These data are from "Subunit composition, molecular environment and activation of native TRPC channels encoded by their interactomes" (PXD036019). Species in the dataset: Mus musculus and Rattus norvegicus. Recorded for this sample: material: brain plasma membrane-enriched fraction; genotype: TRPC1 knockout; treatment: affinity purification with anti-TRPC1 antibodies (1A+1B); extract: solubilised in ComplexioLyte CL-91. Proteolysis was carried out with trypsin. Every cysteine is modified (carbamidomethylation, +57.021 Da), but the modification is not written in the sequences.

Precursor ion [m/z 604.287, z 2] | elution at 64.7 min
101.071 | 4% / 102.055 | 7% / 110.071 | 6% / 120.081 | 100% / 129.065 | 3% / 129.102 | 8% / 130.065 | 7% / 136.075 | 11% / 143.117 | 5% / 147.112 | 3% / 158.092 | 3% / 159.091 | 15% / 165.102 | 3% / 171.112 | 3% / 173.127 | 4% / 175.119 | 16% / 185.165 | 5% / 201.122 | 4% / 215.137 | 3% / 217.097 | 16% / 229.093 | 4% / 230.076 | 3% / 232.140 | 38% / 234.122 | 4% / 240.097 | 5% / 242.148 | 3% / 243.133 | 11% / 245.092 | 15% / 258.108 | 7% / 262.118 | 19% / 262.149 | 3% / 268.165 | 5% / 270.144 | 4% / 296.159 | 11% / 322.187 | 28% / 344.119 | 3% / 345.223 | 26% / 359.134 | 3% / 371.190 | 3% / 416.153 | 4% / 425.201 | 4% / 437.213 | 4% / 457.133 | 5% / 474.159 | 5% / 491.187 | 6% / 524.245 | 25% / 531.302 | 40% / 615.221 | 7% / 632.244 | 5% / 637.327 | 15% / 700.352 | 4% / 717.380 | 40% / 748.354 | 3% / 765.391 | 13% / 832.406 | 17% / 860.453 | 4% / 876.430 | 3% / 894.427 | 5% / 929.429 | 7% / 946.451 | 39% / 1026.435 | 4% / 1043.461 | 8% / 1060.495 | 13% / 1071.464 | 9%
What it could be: {"FNNDWWIGR": "high, 99%"}
Modifications: none
Formula: C57H74N16O14
Share of listed intensity explained: 62%
Bonds covered: 8 of 8
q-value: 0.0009
Observed mass: 1206.559 Da
Explained peaks: y1 (175.119) | y2 (232.140) | y3 (345.223) | y4 (531.302) | y5 (717.380) | y6 (832.406) | y7 (946.451) | y8 (1060.495) | b2 (262.118) | b4 (491.187) | y1-NH3 (158.092) | y5-NH3 (700.352) | y7-NH3 (929.429) | y8-NH3 (1043.461) | b2-NH3 (245.092) | b3-NH3 (359.134) | b4-NH3 (474.159) | a2 (234.122) | IG-CO internal (143.117) | IG internal (171.112) | NN internal (229.093) | ND internal (230.076) | NND internal (344.119) | NDW internal (416.153) | imm(F) (120.081) | imm(W) (159.091)